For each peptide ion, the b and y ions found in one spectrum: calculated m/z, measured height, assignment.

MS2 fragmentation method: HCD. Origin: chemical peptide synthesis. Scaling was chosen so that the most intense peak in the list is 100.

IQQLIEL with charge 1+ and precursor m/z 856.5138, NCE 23
```
242.150: 20 = b(2)
261.145: 3 = y(2)
370.208: 49 = b(3)
374.229: 4 = y(3)
483.293: 85 = b(4)
487.313: 3 = y(4)
596.377: 100 = b(5)
615.371: 21 = y(5)
725.419: 59 = b(6)
```

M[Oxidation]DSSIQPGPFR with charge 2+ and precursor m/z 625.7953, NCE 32
```
175.119: 3 = y(1)
263.070: 34 = b(2)
350.102: 12 = b(3)
419.240: 4 = y(3)
437.134: 5 = b(4)
476.262: 6 = y(4)
550.218: 3 = b(5)
573.314: 100 = y(5)
678.276: 2 = b(6)
701.373: 32 = y(6)
814.457: 16 = y(7)
901.489: 25 = y(8)
988.521: 26 = y(9)
1103.548: 8 = y(10)
```

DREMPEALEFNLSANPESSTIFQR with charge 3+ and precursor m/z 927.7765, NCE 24
```
175.119: 16 = y(1)
303.178: 8 = y(2)
450.246: 29 = y(3)
484.246: 40 = y(8)^2
532.218: 22 = b(4)
532.772: 38 = y(9)^2
536.242: 20 = b(9)^2
563.330: 9 = y(4)
589.794: 14 = y(10)^2
609.777: 12 = b(10)^2
664.378: 8 = y(5)
666.798: 20 = b(11)^2
723.340: 49 = b(12)^2
751.410: 15 = y(6)
766.856: 11 = b(13)^2
802.375: 8 = b(14)^2
829.351: 14 = b(7)
838.442: 24 = y(7)
859.396: 22 = b(15)^2
942.435: 28 = b(8)
967.484: 8 = y(8)
1064.537: 100 = y(9)
1071.478: 38 = b(9)
1178.580: 28 = y(10)
1218.546: 16 = b(10)
1249.617: 16 = y(11)
1332.589: 13 = b(11)
1336.649: 30 = y(12)
1445.673: 12 = b(12)
1603.742: 12 = b(14)
1717.785: 16 = b(15)
```